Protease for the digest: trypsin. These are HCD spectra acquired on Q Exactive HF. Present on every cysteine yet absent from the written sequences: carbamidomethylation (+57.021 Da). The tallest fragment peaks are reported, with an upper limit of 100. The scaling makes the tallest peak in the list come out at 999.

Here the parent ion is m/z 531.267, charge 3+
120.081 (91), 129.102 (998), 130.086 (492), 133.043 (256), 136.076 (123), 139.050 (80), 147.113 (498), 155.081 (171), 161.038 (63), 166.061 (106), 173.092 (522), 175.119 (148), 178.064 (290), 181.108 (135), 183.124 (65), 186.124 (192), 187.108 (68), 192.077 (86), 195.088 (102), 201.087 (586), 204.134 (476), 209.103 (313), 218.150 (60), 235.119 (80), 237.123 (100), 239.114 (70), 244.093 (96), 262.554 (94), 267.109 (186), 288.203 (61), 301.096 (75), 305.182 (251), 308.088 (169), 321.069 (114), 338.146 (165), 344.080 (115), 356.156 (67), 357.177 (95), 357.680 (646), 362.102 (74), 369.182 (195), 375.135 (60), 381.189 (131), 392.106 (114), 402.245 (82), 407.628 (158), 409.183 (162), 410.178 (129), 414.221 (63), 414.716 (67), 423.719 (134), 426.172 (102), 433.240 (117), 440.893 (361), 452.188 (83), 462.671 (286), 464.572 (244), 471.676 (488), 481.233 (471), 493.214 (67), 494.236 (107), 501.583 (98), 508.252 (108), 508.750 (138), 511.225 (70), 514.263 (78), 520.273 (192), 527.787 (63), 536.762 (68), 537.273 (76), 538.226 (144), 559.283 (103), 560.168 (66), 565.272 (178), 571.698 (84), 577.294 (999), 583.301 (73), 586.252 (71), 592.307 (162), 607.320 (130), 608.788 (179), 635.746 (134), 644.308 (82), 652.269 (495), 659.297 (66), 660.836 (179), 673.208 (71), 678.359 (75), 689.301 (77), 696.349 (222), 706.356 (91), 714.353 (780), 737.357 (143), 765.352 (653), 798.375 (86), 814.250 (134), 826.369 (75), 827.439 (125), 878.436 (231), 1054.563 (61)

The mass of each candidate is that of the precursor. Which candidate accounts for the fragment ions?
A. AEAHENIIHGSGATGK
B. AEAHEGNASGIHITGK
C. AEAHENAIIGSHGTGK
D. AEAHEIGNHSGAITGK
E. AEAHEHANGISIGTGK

The answer is A, AEAHENIIHGSGATGK.

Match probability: 0.99
Ions assigned: 147.113 = y1+, 204.134 = y2+, 305.182 = y3+, 433.240 = y5+, 520.273 = y6+, 577.294 = y7+, 714.353 = y8+, 357.680 = y8++, 827.439 = y9+, 414.221 = y9++, 1054.563 = y11+, 527.787 = y11++, 592.307 = y12++, 660.836 = y13++, 440.893 = y13+++, 696.349 = y14++, 464.572 = y14+++, 201.087 = b2+, 409.183 = b4+, 538.226 = b5+, 652.269 = b6+, 765.352 = b7+, 878.436 = b8+, 508.252 = b9++, 536.762 = b10++, 608.788 = b12++, 644.308 = b13++, 129.102 = y1-H2O+, 130.086 = y1-NH3+, 186.124 = y2-H2O+, 187.108 = y2-NH3+, 559.283 = y7-H2O+, 583.301 = y12-H2O++, 173.092 = a2+, 381.189 = a4+, 737.357 = a7+, 181.108 = internal AH-CO, 195.088 = internal HG, 209.103 = internal AH, 239.114 = internal HE-CO, 244.093 = internal EN, 267.109 = internal HE, 338.146 = internal EAH, 357.177 = internal ENI, 452.188 = internal AHEN, 494.236 = internal HENI